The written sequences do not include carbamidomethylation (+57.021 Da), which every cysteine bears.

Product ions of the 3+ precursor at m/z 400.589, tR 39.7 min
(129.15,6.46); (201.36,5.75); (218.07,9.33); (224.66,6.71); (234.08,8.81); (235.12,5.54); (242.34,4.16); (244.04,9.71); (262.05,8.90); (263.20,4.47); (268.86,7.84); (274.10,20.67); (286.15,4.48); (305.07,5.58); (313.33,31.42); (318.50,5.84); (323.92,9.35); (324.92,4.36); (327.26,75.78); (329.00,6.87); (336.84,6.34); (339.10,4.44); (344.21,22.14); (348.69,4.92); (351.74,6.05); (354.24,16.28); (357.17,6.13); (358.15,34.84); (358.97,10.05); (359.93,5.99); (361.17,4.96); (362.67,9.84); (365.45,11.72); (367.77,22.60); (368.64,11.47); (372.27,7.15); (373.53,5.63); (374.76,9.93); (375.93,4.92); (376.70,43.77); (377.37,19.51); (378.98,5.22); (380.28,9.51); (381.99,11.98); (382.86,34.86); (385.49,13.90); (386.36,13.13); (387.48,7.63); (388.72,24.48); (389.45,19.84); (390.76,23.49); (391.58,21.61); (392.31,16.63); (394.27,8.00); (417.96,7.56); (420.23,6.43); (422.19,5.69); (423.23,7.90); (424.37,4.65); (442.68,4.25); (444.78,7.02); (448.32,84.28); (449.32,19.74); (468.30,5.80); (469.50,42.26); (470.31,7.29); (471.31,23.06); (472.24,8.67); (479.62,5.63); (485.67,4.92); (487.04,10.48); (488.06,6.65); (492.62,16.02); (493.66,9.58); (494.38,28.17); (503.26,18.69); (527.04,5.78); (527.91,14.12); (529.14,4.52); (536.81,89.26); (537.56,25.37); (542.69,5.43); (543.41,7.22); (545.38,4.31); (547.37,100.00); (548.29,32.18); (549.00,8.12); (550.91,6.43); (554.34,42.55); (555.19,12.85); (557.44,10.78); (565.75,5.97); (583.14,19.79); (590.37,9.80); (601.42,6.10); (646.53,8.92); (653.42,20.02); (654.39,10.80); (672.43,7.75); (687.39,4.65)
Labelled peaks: 448.32 y_4 | 547.37 y_5 | 274.10 y_5²⁺ | 646.53 y_6 | 323.92 y_6²⁺ | 536.81 y_10²⁺ | 242.34 b_2 | 554.34 b_5 | 653.42 b_6 | 327.26 b_6²⁺ | 376.70 b_7²⁺ | 449.32 y_4+i | 548.29 y_5+i | 555.19 b_5+i | 654.39 b_6+i
Proposed peptides:
- KLPTNVVSLTK (very strong, 99%)
PTMs: none
Bonds covered: 5 of 10
Measured neutral mass: 1198.745 Da
Residues the ladder does not order: P3-N5, S8-K11

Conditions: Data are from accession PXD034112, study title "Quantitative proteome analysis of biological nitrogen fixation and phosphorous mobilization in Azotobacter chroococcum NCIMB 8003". The proteins had been digested by trypsin. Acquisition: CID on Orbitrap Fusion. Low-resolution MS/MS; allow 0.5 m/z on fragment masses.